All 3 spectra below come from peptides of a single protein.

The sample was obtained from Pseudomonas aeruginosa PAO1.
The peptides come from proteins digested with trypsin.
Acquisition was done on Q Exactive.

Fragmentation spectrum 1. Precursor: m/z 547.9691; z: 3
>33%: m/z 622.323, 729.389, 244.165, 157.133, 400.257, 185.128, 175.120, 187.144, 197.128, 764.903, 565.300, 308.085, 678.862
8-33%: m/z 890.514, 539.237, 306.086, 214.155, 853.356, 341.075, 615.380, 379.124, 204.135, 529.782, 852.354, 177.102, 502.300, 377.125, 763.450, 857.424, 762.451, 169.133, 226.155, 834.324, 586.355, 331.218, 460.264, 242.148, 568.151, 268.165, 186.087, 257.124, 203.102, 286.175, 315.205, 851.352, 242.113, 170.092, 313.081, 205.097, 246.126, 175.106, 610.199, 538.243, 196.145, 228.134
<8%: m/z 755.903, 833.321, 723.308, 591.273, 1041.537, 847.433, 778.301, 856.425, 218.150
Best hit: LATLNAALAVEDERR [0.99]
Fragment matches: a2 (157.133); y1 (175.120); b2 (185.128); internal NAA (257.124); b3-H2O (268.165); b3 (286.175); y2 (331.218); y3 (460.264); y9²⁺ (529.782); y10²⁺ (565.300); y11²⁺ (622.323); y12²⁺ (678.862); y13²⁺ (729.389); y14-H2O²⁺ (755.903); y14²⁺ (764.903); y7-H2O (856.425); y9-NH3 (1041.537)

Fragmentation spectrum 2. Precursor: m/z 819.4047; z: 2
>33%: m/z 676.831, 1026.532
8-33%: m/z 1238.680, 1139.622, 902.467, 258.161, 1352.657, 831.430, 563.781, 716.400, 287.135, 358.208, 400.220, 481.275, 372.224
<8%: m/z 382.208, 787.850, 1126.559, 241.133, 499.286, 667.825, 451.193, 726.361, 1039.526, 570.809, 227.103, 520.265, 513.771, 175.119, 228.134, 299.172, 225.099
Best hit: WVPESHADSNAGLVR [0.99]
Fragment matches: y1 (175.119); internal SH (225.099); internal PE (227.103); a2 (258.161); internal PESH (451.193); y10²⁺ (520.265); y11²⁺ (563.781); y13-H2O²⁺ (667.825); y13²⁺ (676.831); y7 (716.400); y14²⁺ (726.361); y8 (831.430); y9 (902.467); y10 (1039.526); y11 (1126.559); y13 (1352.657)
Likely interfering peptide: TAGGIVLPGSAAEKPNR, 2+, precursor 819.45. Ions: b4 (287.135); b5 (400.220); b6 (499.286); y10 (1026.532); y11 (1139.622); y12 (1238.680)

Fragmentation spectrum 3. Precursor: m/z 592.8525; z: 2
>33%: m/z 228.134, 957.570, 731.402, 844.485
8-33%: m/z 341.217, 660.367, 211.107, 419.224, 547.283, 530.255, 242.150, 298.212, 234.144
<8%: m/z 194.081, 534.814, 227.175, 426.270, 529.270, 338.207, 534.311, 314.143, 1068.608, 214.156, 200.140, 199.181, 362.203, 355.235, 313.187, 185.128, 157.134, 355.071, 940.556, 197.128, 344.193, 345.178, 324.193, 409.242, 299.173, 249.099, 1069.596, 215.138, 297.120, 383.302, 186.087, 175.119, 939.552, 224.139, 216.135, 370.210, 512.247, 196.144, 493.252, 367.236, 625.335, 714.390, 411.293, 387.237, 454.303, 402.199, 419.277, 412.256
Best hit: VQLLAIQGQSK [0.99]
Fragment matches: internal LA-CO (157.134); internal LA (185.128); internal QG (186.087); internal LL-CO (199.181); a2 (200.140); b2-NH3 (211.107); internal QL-CO (214.156); y2-H2O (216.135); internal LL (227.175); b2 (228.134); y2 (234.144); internal QL (242.150); internal LLA (298.212); internal IQG (299.173); internal AIQ (313.187); internal QGQ (314.143); b3-NH3 (324.193); b3 (341.217); y3-H2O (344.193); y3-NH3 (345.178); internal QLL (355.235); y3 (362.203); internal AIQG (370.210); y4-NH3 (402.199); internal LLAI (411.293); y4 (419.224); internal QLLA (426.270); b4 (454.303); y5-H2O (529.270); y5-NH3 (530.255); y10-H2O²⁺ (534.311); y10-H2O²⁺ iso1 (534.814); y5 (547.283); y6 (660.367); y7 (731.402); y8 (844.485); y9-H2O (939.552); y9 (957.570); y10-NH3 (1068.608)

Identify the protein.
6-phosphogluconolactonase (pgl, Q9X2N2).

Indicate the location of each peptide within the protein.
WVPESHADSNAGLVR (81-95), VQLLAIQGQSK (196-206), LATLNAALAVEDERR (207-221).

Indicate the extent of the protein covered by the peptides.
41/238 residues (17%).